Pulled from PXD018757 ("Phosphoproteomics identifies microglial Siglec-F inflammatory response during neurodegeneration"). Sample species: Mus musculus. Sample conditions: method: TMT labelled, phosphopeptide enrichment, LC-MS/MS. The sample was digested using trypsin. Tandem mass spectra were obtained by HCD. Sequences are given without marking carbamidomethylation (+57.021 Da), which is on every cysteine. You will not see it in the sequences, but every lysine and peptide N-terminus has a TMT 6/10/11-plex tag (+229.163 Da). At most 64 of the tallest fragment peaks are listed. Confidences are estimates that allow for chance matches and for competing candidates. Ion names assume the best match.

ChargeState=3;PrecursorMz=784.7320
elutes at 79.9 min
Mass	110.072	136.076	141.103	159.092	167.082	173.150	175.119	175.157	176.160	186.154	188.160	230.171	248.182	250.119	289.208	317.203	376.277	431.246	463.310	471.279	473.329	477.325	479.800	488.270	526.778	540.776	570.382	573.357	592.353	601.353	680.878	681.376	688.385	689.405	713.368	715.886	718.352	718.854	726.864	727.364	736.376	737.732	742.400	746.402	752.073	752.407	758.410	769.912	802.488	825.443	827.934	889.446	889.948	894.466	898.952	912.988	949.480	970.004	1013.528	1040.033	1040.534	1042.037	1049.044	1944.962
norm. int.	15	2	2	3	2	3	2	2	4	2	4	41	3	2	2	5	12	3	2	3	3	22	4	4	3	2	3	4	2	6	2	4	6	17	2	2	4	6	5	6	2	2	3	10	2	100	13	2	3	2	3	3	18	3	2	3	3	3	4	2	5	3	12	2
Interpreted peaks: 230.171 -> intact tag; 477.325 -> y2; 689.405 -> y4; 110.072 -> immonium H; 376.277 -> y1; 688.385 -> b5; 727.364 -> b11-H3PO4++ 13C; 601.353 -> b4; 317.203 -> b1; 726.864 -> b11-H3PO4++; 573.357 -> a4; 488.270 -> b3; 479.800 -> y6++; 889.446 -> b14-H3PO4++; 431.246 -> b2; 159.092 -> immonium W; 802.488 -> y5; 894.466 -> b7-H3PO4; 289.208 -> a1; 592.353 -> y3; 680.878 -> y9++; 752.073 -> prec-H3PO4+++; 540.776 -> b8-H3PO4++; 825.443 -> b6
Possible peptides:
#1 SNGLSHS[+79.9663]WSERIPDTK: 98%
Formula: C93[13C]8H161N26[15N]2O34P
Monoisotopic mass: 2351.1677 Da
Mass error: +2.8 ppm
Intensity explained: 41%
Bond coverage: 13 of 15
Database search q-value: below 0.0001
Residues whose order the peaks leave open: W8-E10